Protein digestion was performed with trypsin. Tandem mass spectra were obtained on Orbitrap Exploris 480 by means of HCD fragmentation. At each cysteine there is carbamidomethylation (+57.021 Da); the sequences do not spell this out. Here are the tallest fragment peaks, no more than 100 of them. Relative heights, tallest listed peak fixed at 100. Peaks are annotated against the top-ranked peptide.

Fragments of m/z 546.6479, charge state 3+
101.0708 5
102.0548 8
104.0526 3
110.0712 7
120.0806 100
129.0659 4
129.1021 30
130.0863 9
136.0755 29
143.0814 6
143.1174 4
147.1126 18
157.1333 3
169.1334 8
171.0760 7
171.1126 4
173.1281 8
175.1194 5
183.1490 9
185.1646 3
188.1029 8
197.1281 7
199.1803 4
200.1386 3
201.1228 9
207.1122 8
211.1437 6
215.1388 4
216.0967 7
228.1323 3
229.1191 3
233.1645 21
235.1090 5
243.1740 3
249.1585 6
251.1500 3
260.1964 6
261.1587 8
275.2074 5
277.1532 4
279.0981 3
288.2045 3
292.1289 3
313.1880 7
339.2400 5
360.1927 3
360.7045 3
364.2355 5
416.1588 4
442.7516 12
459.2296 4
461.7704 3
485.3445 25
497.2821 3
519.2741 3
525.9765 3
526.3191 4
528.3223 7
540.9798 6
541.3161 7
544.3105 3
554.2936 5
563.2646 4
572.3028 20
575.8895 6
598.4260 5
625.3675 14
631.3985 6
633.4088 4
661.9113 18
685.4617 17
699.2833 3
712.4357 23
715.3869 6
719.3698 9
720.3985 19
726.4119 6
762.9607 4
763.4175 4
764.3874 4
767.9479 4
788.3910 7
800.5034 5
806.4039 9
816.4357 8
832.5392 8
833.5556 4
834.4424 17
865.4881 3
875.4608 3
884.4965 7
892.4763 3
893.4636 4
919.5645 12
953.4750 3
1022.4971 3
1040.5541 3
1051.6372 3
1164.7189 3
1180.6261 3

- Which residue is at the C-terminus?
  Lysine, K.

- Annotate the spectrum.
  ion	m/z
immonium E	102.0548
immonium F	120.0806
y1-H2O	129.1021
y1-NH3	130.0863
y1	147.1126
y4(2+)	243.1740
y2	275.2074
internal-PLK	339.2400
b7(2+)	360.1927
y4	485.3445
precursor-NH3(3+)	540.9798
precursor-NH3(3+)+i	541.3161
a6	544.3105
b6-H2O	554.2936
b6	572.3028
y5	598.4260
y11-NH3(2+)	625.3675
y6	685.4617
b7	719.3698
b8-H2O	788.3910
b8	806.4039
y7	832.5392
y8	919.5645
b9	953.4750
b10-H2O	1022.4971

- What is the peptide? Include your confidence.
  KGEGSIFSFSLPLKK [0.99]

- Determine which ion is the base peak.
  The signal at m/z 120.0806 corresponds to immonium F, namely the immonium ion of phenylalanine.

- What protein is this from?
  histidine kinase (pleD, A0A6N2U9I6, Bacteroides intestinalis), residues 361 to 375; it is shared, with other genes numbering 2.

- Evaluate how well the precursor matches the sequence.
  The calculated m/z equals 546.6469; accordingly, the error equals +1.8 ppm.